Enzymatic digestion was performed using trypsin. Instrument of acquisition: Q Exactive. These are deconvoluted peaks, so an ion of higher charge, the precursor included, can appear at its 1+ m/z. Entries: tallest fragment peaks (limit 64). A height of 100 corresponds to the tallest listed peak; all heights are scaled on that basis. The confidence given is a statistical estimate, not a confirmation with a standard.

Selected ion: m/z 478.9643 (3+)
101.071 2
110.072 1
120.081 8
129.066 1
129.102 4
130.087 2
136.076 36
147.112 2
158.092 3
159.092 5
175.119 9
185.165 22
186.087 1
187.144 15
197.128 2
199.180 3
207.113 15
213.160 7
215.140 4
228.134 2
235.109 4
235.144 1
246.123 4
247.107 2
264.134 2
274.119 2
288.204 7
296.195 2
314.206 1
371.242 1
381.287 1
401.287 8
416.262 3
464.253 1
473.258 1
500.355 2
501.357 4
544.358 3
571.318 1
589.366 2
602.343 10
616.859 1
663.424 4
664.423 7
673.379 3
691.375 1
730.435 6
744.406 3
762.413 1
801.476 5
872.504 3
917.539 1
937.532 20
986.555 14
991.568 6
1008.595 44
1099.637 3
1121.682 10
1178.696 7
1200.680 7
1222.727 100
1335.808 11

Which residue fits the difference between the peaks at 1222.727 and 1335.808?
They sit 113.081 apart, and that matches leucine or isoleucine (L/I) (residue mass 113.084).

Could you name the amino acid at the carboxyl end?
Arginine, i.e. R.

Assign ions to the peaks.
* 158.092 = y1-NH3
* 175.119 = y1
* 185.165 = a2
* 187.144 = internal IT-CO
* 197.128 = internal IT-H2O
* 213.160 = b2
* 215.140 = internal IT
* 296.195 = b3-H2O
* 314.206 = b3
* 571.318 = y5
* 991.568 = y9-NH3
* 1008.595 = y9
* 1121.682 = y10
* 1222.727 = y11
* 1335.808 = y12

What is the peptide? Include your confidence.
VITLPALRPTTPR
Reliability: 0.99
Alternative assignments: none found

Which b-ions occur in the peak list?
b2 and b3.

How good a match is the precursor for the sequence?
Compared with the calculated m/z (478.9646), the error amounts to -0.5 ppm.

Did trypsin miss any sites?
None present.